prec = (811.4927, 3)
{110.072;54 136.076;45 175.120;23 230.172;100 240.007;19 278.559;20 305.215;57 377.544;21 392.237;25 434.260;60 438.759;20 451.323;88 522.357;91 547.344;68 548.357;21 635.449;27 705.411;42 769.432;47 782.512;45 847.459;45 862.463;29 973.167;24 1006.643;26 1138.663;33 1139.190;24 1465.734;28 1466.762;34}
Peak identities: 451.323 [y1 +K[+304.2071]], 522.357 [y2 +A], 635.449 [y3 +I], 782.512 [y4 +F], 1138.663 [y7 +DQL], 434.260 [b1 +[+304.2071]-E], 547.344 [b2 +L], 862.463 [b4 +WE], 705.411 [b6++ +K[+304.2071]D], 769.432 [b7++ +Q], 1006.643 [y6-NH3], 305.215 [whole tag]
Rank 1: [+304.2071]-ELWEK[+304.2071]DQLFIAK[+304.2071]
Match confidence: 90%
Also possible: none
Modified residues: a TMTpro tag on the N-terminus, a TMTpro tag on K5 and a TMTpro tag on K12 | Elemental formula: C96[13C]21H185N19[15N]6O29 | Matched intensity: 55% | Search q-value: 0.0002 | Protein match: Inositol polyphosphate 5-phosphatase K (Inpp5k, Q8C5L6) | Species: Mus musculus | Neutral mass: 2431.456 Da | Stretches of unproven order: W3-E4

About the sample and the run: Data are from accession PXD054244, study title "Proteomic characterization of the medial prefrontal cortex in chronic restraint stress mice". Origin (species): Mus musculus. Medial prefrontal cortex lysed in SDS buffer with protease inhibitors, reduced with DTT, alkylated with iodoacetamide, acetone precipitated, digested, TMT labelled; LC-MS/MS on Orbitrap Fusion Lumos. The sample: material: medial prefrontal cortex. Protease used: trypsin. Acquired on Orbitrap Fusion Lumos.